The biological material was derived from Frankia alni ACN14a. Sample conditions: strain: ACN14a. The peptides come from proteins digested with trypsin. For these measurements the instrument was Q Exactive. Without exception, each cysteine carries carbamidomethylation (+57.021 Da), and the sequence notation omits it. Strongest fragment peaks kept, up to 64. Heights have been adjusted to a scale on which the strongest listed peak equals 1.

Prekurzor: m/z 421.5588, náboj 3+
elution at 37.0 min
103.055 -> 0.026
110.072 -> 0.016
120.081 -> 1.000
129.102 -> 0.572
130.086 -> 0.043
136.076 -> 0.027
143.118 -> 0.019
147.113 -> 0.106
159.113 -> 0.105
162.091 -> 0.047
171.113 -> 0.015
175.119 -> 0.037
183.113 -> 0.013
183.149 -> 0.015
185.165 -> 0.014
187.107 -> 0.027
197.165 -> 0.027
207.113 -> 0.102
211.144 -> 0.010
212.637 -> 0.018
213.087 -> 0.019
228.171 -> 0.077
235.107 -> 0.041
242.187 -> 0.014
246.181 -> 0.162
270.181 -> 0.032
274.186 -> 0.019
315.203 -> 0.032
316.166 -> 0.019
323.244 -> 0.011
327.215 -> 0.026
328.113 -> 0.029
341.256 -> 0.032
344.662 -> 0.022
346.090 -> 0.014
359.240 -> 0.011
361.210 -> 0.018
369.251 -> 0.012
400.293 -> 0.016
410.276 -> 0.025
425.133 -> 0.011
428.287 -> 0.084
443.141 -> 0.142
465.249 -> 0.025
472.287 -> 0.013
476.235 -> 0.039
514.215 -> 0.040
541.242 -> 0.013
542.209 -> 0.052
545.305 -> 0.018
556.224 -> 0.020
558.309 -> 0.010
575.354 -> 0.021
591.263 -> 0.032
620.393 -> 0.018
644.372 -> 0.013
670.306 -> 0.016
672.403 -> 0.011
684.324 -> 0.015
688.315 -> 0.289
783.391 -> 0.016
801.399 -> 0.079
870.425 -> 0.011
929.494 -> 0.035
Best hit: FSVKIPDDDVK 99%
Chemical formula: C57H91N13O19
Calculated monoisotopic mass: 1261.6554 Da
Error: -0.7 ppm
Share of listed intensity explained: 85%
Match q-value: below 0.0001
Protein match: Acyl carrier protein (acpP, Q0RE12)
Protein positions: 52-62
Protein's organism: Frankia alni
Peak labels:
120.081,imm F
129.102,y1-H2O
130.086,y1-NH3
147.113,y1
159.113,internal SV-CO
183.149,internal IP-CO
187.107,internal SV
207.113,a2
211.144,internal IP
213.087,internal PD
228.171,y2-H2O
235.107,b2
242.187,internal KI
246.181,y2
315.203,internal SVK
316.166,b3-H2O
328.113,internal PDD
341.256,internal VKI
344.662,y6²⁺
346.090,internal DDD
361.210,y3
428.287,internal SVKI
443.141,internal PDDD
465.249,y8²⁺
476.235,y4
542.209,internal PDDDV
575.354,b5
591.263,y5
670.306,y6-H2O
672.403,b6
688.315,y6
783.391,y7-H2O
801.399,y7
929.494,y8